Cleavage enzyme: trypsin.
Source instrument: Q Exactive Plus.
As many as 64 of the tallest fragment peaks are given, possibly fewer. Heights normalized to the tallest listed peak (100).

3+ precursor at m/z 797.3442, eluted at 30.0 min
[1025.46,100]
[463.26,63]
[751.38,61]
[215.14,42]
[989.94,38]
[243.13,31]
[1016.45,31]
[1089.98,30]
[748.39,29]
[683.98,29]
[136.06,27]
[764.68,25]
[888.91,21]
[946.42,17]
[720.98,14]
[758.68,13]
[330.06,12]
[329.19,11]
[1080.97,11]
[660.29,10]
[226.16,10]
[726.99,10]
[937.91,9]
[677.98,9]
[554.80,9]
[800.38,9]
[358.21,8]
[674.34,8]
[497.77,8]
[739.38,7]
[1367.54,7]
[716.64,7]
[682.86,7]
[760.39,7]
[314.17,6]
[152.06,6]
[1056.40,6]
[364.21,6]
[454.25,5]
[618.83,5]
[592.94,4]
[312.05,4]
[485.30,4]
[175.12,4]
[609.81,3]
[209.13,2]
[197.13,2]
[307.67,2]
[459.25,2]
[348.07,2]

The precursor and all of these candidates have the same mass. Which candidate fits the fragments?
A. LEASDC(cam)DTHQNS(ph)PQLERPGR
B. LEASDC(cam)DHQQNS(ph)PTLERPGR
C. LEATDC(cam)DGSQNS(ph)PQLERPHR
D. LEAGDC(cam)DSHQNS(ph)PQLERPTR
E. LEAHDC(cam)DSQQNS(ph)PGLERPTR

Answer: B

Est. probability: 0.98
Fragment assignments: 175.12 [y1], 215.14 [a2], 243.13 [b2], 307.67 [y5^2], 314.17 [b3], 329.19 [y3], 364.21 [y6^2], 454.25 [y8-18^2], 463.26 [y8^2], 485.30 [y4], 497.77 [y9-98^2], 554.80 [y10-98^2], 618.83 [y11-98^2], 682.86 [y12-98^2], 716.64 [y18^3], 751.38 [y13-98^2], 764.68 [prec-98^3], 800.38 [y13^2], 888.91 [y15-98^2], 937.91 [y15^2], 946.42 [y16-98^2], 989.94 [y17-98^2], 1025.46 [y18-98^2], 1056.40 [b9], 1089.98 [y19-98^2], 1367.54 [b12-98]